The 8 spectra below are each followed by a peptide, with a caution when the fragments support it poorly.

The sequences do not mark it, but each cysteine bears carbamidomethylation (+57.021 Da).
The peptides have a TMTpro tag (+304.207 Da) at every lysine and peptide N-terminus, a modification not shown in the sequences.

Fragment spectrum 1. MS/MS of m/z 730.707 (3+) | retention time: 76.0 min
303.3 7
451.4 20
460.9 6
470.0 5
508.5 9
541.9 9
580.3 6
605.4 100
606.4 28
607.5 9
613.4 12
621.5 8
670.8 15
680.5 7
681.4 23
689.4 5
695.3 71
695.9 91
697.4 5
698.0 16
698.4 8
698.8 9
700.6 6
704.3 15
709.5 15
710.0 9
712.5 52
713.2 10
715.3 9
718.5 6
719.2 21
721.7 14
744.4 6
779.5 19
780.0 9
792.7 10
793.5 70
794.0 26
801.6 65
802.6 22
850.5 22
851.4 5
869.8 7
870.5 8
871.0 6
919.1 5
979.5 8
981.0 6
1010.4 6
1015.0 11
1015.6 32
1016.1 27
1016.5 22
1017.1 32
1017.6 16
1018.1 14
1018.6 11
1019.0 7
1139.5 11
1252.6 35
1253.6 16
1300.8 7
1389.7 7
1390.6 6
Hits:
1) WDEDECIHPVPGK: firm, 99%
Theoretical neutral mass: 2189.1072 Da
Backbone bonds with an ion: 8 of 12
Precursor neutral mass: 2189.099 Da
Fragment assignments: 303.3 [y3++], 451.4 [y1], 460.9 [y6-H2O++], 470.0 [y6++], 508.5 [y2], 605.4 [y3], 670.8 [y9++], 695.3 [b8++], 801.6 [y5], 802.6 [y5 13C], 850.5 [b4 or y12++], 870.5 [b12++], 979.5 [b5], 1139.5 [b6], 1252.6 [b7], 1253.6 [b7 13C], 1389.7 [b8], 1390.6 [b8 13C]

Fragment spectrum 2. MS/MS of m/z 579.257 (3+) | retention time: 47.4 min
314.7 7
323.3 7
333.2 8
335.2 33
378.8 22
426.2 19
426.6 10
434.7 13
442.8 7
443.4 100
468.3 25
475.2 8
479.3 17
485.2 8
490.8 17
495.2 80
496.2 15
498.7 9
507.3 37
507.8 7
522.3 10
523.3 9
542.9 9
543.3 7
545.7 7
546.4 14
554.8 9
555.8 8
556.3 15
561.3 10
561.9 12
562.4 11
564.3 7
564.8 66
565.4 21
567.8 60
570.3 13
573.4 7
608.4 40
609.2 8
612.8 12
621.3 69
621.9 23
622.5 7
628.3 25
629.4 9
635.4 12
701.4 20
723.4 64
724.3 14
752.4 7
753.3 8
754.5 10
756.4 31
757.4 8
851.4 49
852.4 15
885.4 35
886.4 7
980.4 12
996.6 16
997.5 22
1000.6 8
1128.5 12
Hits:
1) YCQEQDLCCR: firm, 99%
Theoretical neutral mass: 1734.7449 Da
Backbone bonds with an ion: 8 of 9
Precursor neutral mass: 1734.749 Da
Fragment assignments: 314.7 [b2++], 335.2 [y2], 426.2 [y6++], 443.4 [b4++], 468.3 [b1], 490.8 [y7++], 495.2 [y3], 496.2 [y3 13C], 507.3 [b5++], 545.7 [y8-H2O++], 554.8 [y8++], 564.8 [b6++], 573.4 [parent-H2O+++], 608.4 [y4], 609.2 [y4 13C], 621.3 [b7++], 628.3 [b2], 629.4 [b2 13C], 701.4 [b8++], 723.4 [y5], 724.3 [y5 13C], 756.4 [b3], 757.4 [b3 13C], 851.4 [y6], 852.4 [y6 13C], 885.4 [b4], 886.4 [b4 13C], 980.4 [y7], 1128.5 [b6]

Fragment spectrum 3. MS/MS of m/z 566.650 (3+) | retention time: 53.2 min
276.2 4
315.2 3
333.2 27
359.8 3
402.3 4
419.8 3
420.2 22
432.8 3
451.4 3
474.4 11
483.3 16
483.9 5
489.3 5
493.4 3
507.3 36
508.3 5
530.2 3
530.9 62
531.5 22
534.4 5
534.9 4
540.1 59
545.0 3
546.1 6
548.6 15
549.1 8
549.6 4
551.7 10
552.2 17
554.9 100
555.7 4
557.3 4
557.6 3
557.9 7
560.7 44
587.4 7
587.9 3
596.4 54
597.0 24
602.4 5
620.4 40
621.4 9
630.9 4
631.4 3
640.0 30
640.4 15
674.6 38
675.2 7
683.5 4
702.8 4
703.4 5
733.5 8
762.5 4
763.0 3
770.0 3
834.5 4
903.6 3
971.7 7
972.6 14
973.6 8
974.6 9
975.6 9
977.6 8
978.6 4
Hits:
1) ATTGTQTLLSSGTR: firm, 99%
Theoretical neutral mass: 1696.9280 Da
Backbone bonds with an ion: 7 of 13
Precursor neutral mass: 1696.928 Da
Fragment assignments: 276.2 [y2], 315.2 [y3-H2O], 333.2 [y3], 402.3 [y4-H2O], 420.2 [y4], 474.4 [b7-H2O++], 483.3 [b7++], 489.3 [y5-H2O], 507.3 [y5], 508.3 [y5 13C], 530.9 [b8-H2O++], 540.1 [b8++], 552.2 [y11-H2O++ or y11-NH3++], 596.4 [b9++], 620.4 [y6], 621.4 [y6 13C], 640.0 [b10++], 674.6 [b11-H2O++], 733.5 [y7], 834.5 [y8]

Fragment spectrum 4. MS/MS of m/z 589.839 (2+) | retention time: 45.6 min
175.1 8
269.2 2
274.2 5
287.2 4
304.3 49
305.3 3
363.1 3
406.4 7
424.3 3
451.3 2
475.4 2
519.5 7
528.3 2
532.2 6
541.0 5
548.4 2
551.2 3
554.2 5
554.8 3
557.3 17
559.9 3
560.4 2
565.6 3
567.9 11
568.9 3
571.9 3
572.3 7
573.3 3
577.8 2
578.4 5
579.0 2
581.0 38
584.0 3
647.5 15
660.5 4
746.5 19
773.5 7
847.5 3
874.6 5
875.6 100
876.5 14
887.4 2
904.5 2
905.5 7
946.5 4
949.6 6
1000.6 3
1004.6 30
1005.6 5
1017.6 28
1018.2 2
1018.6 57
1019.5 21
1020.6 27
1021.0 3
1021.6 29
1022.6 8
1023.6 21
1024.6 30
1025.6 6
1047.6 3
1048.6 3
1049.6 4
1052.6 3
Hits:
1) TLQVEER: firm, 98%
Theoretical neutral mass: 1177.6627 Da
Backbone bonds with an ion: 6 of 6
Precursor neutral mass: 1177.663 Da
Fragment assignments: 175.1 [y1], 287.2 [y2-NH3], 304.3 [y2], 406.4 [b1], 519.5 [b2], 581.0 [parent-H2O++], 647.5 [b3], 660.5 [y5], 746.5 [b4], 773.5 [y6], 875.6 [b5], 876.5 [b5 13C], 1004.6 [b6], 1005.6 [b6 13C]

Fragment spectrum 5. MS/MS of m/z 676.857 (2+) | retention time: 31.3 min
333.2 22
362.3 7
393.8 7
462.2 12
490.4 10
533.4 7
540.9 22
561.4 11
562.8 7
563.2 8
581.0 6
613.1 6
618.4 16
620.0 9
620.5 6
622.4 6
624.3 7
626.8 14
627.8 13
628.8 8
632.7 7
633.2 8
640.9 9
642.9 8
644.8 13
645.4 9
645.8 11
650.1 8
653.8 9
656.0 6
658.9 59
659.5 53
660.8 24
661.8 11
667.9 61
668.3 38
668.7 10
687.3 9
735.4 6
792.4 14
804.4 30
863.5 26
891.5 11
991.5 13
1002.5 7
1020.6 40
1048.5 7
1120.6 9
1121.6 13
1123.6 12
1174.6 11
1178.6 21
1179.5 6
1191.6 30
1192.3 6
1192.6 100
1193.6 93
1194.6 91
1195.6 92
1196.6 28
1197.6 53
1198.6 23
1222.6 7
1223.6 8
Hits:
1) GQAGSVSESAR: firm, 99%
Theoretical neutral mass: 1351.7016 Da
Backbone bonds with an ion: 8 of 10
Precursor neutral mass: 1351.699 Da
Fragment assignments: 333.2 [y3], 362.3 [b1], 462.2 [y4], 490.4 [b2], 533.4 [a3], 561.4 [b3], 618.4 [b4], 667.9 [parent-H2O++], 687.3 [b5-H2O], 735.4 [y7], 792.4 [y8], 804.4 [b6], 863.5 [y9], 891.5 [b7], 991.5 [y10], 1002.5 [b8-H2O], 1020.6 [b8], 1178.6 [b10], 1179.5 [b10 13C]

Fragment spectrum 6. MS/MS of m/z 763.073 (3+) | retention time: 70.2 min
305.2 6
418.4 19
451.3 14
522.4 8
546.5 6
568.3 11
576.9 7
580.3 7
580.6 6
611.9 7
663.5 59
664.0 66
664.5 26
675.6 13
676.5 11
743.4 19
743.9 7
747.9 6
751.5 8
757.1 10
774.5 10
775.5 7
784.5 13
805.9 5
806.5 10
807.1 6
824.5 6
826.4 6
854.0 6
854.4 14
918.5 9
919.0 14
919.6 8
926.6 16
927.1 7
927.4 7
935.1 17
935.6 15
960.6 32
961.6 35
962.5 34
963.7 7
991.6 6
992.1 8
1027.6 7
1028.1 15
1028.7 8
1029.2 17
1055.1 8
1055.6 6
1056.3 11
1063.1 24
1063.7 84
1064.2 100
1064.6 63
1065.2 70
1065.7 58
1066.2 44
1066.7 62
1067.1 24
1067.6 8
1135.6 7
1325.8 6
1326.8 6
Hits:
1) FSEGVLQSPSQDQEK: fair, 80%
Precursor neutral mass: 2286.197 Da
Fragment assignments: 451.3 [y1], 568.3 [y7++], 576.9 [b8++], 580.3 [y2], 611.9 [y8++], 757.1 [parent-H2O+++], 806.5 [b5-H2O or y4-NH3], 824.5 [b5], 854.4 [b13++], 918.5 [y14++], 1135.6 [y7]

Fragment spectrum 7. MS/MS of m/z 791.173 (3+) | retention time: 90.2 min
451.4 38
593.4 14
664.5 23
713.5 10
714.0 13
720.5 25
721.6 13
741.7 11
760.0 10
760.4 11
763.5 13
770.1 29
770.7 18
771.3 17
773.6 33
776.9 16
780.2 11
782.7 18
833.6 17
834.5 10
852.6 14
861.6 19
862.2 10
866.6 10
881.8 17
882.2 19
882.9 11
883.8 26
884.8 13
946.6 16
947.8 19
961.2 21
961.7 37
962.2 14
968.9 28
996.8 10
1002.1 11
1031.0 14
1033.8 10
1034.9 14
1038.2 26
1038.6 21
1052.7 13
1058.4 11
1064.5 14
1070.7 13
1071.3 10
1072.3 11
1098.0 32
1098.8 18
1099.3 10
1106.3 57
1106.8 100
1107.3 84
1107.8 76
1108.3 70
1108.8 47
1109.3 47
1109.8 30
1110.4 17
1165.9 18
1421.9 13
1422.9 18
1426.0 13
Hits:
1) TVSQIISLQTLKK: firm, 99%
Theoretical neutral mass: 2370.5032 Da
Backbone bonds with an ion: 8 of 12
Precursor neutral mass: 2370.497 Da
Fragment assignments: 451.4 [y1], 713.5 [y7++], 720.5 [b4], 721.6 [b4 13C], 770.1 [y8++], 833.6 [b5], 834.5 [b5 13C], 883.8 [y2], 884.8 [y2 13C], 946.6 [b6], 961.2 [b12++], 996.8 [y3], 1033.8 [b7], 1098.0 [y4], 1098.8 [y4 13C], 1426.0 [y7]

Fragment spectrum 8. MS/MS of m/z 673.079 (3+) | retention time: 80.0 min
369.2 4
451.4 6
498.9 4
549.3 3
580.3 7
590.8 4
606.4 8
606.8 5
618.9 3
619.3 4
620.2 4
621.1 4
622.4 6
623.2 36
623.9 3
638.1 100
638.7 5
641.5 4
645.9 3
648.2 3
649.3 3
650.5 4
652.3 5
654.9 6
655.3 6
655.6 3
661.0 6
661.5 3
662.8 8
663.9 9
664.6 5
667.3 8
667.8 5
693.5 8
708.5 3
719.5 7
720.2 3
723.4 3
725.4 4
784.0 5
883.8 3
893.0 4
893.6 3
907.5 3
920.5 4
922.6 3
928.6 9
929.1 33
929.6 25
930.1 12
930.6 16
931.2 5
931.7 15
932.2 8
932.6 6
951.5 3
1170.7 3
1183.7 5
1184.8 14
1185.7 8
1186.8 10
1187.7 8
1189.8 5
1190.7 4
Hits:
1) KVCTNIIEK: good, 90%
Theoretical neutral mass: 2016.2223 Da
Backbone bonds with an ion: 3 of 8
Precursor neutral mass: 2016.215 Da
Fragment assignments: 451.4 [y1], 580.3 [y2], 693.5 [y3], 719.5 [b7++], 784.0 [b8++]

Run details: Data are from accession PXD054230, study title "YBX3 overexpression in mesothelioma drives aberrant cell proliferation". Sample: Homo sapiens. OOPS (AGPC phase partition) interfaces and inputs solubilised in RapiGest, reduced, alkylated, trypsin digested, TMTpro labelled, high-pH reverse-phase fractionated; nano-LC C18 on Orbitrap Eclipse, DDA with TMT MS2/MS3. The sample: material: cultured cells; extract: OOPS interface (RNA-bound proteins); mixed conditions: mesothelioma patient-derived cell lines 7T, 8T, 13T and healthy primary control cells. Enzyme: trypsin. Fragmentation type: CID. The fragment scans are low resolution (about ±0.5 m/z).